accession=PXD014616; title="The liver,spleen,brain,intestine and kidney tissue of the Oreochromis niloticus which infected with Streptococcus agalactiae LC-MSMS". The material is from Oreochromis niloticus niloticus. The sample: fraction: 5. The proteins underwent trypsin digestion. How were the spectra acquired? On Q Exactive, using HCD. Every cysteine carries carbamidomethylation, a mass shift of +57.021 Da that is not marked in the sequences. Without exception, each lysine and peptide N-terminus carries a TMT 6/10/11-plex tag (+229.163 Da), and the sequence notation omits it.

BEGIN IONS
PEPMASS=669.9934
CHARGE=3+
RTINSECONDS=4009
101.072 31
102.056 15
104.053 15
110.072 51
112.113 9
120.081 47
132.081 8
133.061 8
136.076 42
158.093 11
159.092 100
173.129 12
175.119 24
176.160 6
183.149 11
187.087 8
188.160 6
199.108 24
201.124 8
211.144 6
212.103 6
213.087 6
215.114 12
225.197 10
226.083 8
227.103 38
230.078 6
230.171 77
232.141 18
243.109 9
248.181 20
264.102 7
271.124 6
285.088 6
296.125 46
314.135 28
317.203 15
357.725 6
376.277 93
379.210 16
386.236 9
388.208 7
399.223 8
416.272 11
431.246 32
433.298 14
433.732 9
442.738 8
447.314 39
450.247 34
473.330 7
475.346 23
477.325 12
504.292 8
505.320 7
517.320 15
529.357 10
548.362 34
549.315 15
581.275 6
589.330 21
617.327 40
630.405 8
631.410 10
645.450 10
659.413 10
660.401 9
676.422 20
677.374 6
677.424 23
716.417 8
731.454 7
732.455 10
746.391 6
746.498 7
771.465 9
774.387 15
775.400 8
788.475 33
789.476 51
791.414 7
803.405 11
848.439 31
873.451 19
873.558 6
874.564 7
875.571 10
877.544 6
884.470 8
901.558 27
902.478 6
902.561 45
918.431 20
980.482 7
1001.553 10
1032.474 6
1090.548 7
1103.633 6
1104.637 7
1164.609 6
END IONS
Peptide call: SNWWDNQGNQVAFGR
Estimated confidence: 0.99
Competing matches: nothing close
Theoretical neutral mass: 2006.9550 Da
Backbone bonds with an ion: 14 of 14
Termini: one end was not made by the enzyme
Residues the ladder does not order: none
Interpreted peaks: imm. Q at 101.072; imm. F at 120.081; y1-NH3 at 158.093; imm. W at 159.092; y1 at 175.119; y2-NH3 at 215.114; tag ion at 230.171; y2 at 232.141; b1 at 317.203; y3 at 379.210; b2 at 431.246; y4 at 450.247; y5 at 549.315; a3 at 589.330; b3 at 617.327; y6 at 677.374; y7-NH3 at 774.387; y7 at 791.414; b4 at 803.405; y8 at 848.439; b5 at 918.431; b6 at 1032.474; y10 at 1090.548